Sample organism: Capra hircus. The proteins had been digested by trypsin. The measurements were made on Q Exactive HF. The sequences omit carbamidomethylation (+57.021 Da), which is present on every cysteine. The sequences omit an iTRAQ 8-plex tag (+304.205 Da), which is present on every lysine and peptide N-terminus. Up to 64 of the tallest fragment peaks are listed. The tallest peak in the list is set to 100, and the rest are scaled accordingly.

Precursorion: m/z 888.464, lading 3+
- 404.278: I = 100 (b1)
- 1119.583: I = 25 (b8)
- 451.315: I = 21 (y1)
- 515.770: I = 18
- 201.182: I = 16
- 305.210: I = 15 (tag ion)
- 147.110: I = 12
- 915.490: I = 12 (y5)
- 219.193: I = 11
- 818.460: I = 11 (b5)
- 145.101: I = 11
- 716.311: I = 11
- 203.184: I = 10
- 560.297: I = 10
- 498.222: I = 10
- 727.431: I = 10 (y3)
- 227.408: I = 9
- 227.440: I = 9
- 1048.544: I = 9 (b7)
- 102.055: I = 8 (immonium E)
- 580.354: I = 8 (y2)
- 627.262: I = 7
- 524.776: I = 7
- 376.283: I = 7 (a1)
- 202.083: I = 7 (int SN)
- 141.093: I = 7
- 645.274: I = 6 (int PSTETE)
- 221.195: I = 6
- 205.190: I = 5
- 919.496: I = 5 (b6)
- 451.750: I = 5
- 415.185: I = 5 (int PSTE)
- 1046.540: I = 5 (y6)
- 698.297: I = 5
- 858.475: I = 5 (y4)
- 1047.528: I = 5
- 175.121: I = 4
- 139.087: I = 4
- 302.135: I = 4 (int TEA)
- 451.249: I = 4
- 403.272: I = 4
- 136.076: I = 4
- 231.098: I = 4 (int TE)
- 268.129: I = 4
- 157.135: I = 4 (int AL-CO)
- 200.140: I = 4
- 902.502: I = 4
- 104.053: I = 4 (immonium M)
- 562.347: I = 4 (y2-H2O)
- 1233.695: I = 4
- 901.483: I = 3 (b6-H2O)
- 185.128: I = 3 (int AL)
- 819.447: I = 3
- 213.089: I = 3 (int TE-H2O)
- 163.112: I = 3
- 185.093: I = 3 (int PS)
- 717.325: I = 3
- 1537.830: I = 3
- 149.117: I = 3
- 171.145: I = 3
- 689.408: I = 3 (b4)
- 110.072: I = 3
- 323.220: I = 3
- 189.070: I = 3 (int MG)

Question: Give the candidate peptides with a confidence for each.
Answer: VPSTETEALASNLMGMFEK [0.99]

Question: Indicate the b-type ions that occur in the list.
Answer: b1, b4, b5, b6, b7 and b8.

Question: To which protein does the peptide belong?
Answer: Rab GDP dissociation inhibitor (GDI1, A0A452E7R8), residues 111 to 129.